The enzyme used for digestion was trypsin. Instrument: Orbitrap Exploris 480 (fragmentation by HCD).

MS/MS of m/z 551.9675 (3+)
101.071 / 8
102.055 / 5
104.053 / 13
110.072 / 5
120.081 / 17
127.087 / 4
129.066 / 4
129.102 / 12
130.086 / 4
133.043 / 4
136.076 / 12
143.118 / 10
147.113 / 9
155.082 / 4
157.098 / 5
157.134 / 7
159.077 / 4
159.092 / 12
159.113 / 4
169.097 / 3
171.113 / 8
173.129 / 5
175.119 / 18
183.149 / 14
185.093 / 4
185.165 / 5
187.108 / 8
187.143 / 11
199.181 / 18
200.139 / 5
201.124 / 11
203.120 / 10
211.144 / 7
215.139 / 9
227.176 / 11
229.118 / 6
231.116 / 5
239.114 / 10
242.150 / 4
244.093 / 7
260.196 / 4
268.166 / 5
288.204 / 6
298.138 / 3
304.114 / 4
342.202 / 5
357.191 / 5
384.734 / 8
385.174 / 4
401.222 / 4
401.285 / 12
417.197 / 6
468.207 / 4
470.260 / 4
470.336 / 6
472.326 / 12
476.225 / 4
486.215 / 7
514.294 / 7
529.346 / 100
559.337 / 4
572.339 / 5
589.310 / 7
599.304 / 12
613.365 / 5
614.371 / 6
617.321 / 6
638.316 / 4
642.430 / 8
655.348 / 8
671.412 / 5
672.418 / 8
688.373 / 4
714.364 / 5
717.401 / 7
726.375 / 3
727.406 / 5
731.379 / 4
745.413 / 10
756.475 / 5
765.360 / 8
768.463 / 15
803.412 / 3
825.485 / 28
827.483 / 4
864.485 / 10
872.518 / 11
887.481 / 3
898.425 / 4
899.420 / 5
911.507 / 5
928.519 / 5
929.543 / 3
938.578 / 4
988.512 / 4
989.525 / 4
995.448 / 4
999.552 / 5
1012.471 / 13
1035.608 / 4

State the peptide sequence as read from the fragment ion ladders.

The precursor ion at m/z 551.9675 carries charge 3+, so its neutral mass is 1652.881 Da.

y ions: C-terminus first, starting mass water plus a proton (19.018):
y1 175.119: +156.101 = R
y2 288.204: +113.085 = L/I
y3 401.285: +113.081 = L/I
y4 472.326: +71.041 = A
y5 529.346: +57.020 = G
y6 642.430: +113.084 = L/I
y7 756.475: +114.045 = N
y9 928.519: +172.044 = a gap, perhaps D + G
y10 999.552: +71.033 = A
Delta mass, final y ion to intact peptide (MH+): 654.34 = an unread stretch

b series, read from the N-terminus, starting from a proton (1.007):
b2 227.176: +226.169 = a gap consistent with L/I + L/I
b3 342.202: +115.026 = D
b4 470.260: +128.058 = Q
b6 655.348: +185.088 = a gap, perhaps A + N, or G + Q
b7 726.375: +71.027 = A
b9 898.425: +172.050 = a gap, perhaps D + G
b10 1012.471: +114.046 = N

Combined: [gap 226.169]DQ[gap 185.088]A[gap 172.050]NLGALLR. These steps give only the mass of each gap. L stands for leucine or isoleucine, which have the same mass.

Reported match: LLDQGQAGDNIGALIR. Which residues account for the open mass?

226.169: LL, 226.168 by calculation
185.088: GQ, 185.080 by calculation
172.050: GD, 172.048 by calculation
Whole peptide: calculated 1652.885 Da, measured 1652.881.

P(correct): 99%
Assigned peaks: [(101.071, "imm Q"), (175.119, "y1"), (199.181, "a2"), (227.176, "b2"), (242.150, "IGA internal"), (244.093, "AGD internal"), (288.204, "y2"), (342.202, "b3"), (401.285, "y3"), (470.260, "b4"), (472.326, "y4"), (529.346, "y5"), (638.316, "b6-17"), (642.430, "y6"), (655.348, "b6"), (714.364, "y14(2+)"), (726.375, "b7"), (756.475, "y7"), (898.425, "b9"), (928.519, "y9"), (995.448, "b10-17"), (999.552, "y10"), (1012.471, "b10")]
Further peaks fit a co-eluting peptide: ITSDISPIGPSNPLLK (3+, m/z 551.31): y1 147.113, b2 215.139, y2 260.196, b4 417.197, y4 470.336, y6 671.412, y7 768.463, y8 825.485